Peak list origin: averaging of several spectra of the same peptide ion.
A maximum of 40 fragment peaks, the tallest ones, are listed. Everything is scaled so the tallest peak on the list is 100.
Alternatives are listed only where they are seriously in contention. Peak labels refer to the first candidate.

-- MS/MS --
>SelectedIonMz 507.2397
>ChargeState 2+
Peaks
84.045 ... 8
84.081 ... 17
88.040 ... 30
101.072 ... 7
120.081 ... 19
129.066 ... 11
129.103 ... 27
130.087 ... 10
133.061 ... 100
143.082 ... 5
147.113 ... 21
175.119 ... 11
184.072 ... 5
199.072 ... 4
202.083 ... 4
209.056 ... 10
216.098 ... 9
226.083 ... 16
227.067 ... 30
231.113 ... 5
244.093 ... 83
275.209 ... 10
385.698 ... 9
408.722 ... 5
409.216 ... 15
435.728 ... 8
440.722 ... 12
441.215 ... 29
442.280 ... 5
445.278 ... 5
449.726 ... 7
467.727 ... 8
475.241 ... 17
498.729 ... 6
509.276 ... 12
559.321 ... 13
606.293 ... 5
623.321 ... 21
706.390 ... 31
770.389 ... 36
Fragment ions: 244.09 [b2]; 770.39 [y6]; 706.39 [y6-64]; 227.07 [b2-17]; 88.04 [a1]; 441.22 [y7-17^2]; 129.10 [y1-18]; 623.32 [y5]; 147.11 [y1]; 120.08 [imm F]; 475.24 [prec-64^2]; 84.08 [imm K-17]; 226.08 [b2-18]; 559.32 [y5-64]; 440.72 [y7-18^2]; 509.28 [y4]; 130.09 [y1-17]; 275.21 [y2]; 385.70 [y6^2]; 216.10 [a2]; 84.05 [imm Q-17]; 449.73 [y7^2]; 101.07 [imm Q]; 498.73 [prec-17^2]; 606.29 [y5-17]; 445.28 [y4-64]; 184.07 [internal NS-18]; 202.08 [internal NS]
Proposed peptides:
  DQFNSM(+15.99)KK, probability 0.99
Mods: oxidation on M6; Elemental formula: C42H68N12O15S; Protein match: Cytochrome bd-I ubiquinol oxidase subunit 1 (cydA, P0ABJ9); Location: 342-349

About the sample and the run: The sample was obtained from Escherichia coli. Peptides were fragmented with HCD.